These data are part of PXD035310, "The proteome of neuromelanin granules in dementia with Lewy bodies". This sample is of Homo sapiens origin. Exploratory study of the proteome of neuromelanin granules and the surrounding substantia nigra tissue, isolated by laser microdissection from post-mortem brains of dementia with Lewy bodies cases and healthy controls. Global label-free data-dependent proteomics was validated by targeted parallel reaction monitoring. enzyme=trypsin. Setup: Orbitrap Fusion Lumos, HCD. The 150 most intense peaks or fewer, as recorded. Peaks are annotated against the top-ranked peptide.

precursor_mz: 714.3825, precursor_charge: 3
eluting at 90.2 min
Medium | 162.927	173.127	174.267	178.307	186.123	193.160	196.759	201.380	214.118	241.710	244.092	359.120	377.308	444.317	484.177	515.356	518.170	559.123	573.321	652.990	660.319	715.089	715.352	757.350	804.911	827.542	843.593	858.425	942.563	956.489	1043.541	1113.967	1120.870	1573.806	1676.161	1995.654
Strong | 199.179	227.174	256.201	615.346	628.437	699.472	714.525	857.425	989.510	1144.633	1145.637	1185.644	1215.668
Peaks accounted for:
444.317: y4
515.356: y5
628.437: y6
699.472: y7
827.542: y8
942.563: y9
1185.644: y11
227.174: b2
857.425: b8
956.489: b9
199.179: a2
359.120: int DQD
858.425: b8 iso1
Top hit: IIITGDEDVDQDQALALAIK
Probability: 90%
Calculated mass: 2140.1263 Da; Precursor error: -0.3 ppm; Explained intensity: 30%; Bond coverage: 9 of 19; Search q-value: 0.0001